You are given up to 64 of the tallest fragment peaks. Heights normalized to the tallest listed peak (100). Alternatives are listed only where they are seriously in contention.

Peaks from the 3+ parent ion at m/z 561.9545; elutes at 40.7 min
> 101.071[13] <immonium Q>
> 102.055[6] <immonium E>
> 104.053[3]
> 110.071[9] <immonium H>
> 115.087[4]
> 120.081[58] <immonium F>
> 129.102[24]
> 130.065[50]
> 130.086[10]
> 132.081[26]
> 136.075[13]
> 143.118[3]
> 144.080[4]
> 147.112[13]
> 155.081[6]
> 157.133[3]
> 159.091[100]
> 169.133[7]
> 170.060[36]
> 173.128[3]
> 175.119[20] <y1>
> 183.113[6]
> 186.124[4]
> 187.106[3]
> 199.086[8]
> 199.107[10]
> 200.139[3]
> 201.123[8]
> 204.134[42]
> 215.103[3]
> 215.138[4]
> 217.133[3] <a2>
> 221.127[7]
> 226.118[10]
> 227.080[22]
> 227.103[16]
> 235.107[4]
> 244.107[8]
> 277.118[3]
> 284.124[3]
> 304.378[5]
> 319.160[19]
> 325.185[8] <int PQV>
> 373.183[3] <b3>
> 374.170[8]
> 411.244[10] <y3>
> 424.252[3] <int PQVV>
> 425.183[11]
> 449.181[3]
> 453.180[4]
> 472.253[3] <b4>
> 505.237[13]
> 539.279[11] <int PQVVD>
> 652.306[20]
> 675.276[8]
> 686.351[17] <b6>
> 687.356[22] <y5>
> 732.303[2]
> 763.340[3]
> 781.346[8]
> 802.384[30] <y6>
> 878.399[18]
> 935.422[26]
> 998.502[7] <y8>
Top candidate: FPQVVDPVDFEVHR
P(correct): 0.99
Theoretical neutral mass: 1682.8417 Da
Error: +0.0 ppm
Explained intensity: 27%
Cleavages seen: 7 of 13
From protein: Uncharacterized protein (PCOR1329_LOCUS55804, A0ABN9VBN0)

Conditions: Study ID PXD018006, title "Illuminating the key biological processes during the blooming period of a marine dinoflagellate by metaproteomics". Sample source (organism): Prorocentrum donghaiense. Conditions of this sample: material: cells (field phytoplankton); setting: coastal sea, dinoflagellate bloom area; extract: tryptic peptides, high-pH reversed-phase fraction. Proteolytic enzyme: trypsin. The spectra come from Q Exactive HF, and fragmentation was by HCD.